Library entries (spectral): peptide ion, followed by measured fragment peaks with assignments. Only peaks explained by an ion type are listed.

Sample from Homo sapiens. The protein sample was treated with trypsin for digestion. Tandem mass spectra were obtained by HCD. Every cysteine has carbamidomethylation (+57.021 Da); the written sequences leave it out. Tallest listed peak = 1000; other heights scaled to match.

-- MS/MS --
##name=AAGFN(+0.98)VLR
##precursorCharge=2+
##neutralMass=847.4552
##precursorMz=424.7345
| peak_mz | height | Annotation |
| :-: | :-: | :-: |
| 115.087 | 377 | a(2) |
| 120.081 | 117 | imm F |
| 143.082 | 321 | b(2) |
| 175.119 | 79 | y(1) |
| 177.102 | 105 | internal GF-CO |
| 200.103 | 97 | b(3) |
| 205.098 | 38 | internal GF |
| 271.177 | 14 | y(2)-NH3 |
| 276.134 | 17 | internal AGF |
| 288.203 | 59 | y(2) |
| 320.126 | 29 | internal GFN(+0.98) |
| 387.272 | 196 | y(3) |
| 502.299 | 432 | y(4) |
| 649.367 | 141 | y(5) |
| 706.389 | 1000 | y(6) |
| 777.426 | 76 | y(7) |
Chance of being right: 99%

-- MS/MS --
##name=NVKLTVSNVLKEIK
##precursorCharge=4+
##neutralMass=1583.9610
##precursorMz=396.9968
| peak_mz | height | Annotation |
| :-: | :-: | :-: |
| 60.045 | 84 | imm S |
| 72.081 | 1000 | imm V |
| 74.061 | 149 | y(1)(2+) |
| 84.045 | 50 | imm E-H2O |
| 84.081 | 210 | imm K-NH3 |
| 86.097 | 729 | imm L/I |
| 87.056 | 143 | a(1) |
| 129.102 | 324 | y(1)-H2O |
| 130.086 | 81 | y(1)-NH3 |
| 147.112 | 148 | y(1) |
| 173.128 | 92 | internal TV-CO |
| 186.123 | 113 | a(2) |
| 187.143 | 37 | internal LT-CO |
| 201.123 | 39 | internal TV |
| 202.082 | 138 | internal SN |
| 214.118 | 39 | b(2) |
| 215.138 | 32 | internal LT |
| 242.186 | 43 | y(2)-H2O |
| 260.196 | 155 | y(2) |
| 301.149 | 64 | internal VSN |
| 325.185 | 59 | b(3)-NH3 |
| 365.246 | 29 | y(6)(2+) |
| 371.227 | 61 | y(3)-H2O |
| 389.239 | 26 | y(3) |
| 422.270 | 61 | y(7)(2+) |
| 465.783 | 348 | y(8)(2+) |
| 515.317 | 121 | y(9)(2+) |
| 517.329 | 65 | y(4) |
| 565.841 | 39 | y(10)(2+) |
| 622.383 | 40 | y(11)(2+) |
| 630.415 | 125 | y(5) |
| 729.478 | 56 | y(6) |
Chance of being right: 99%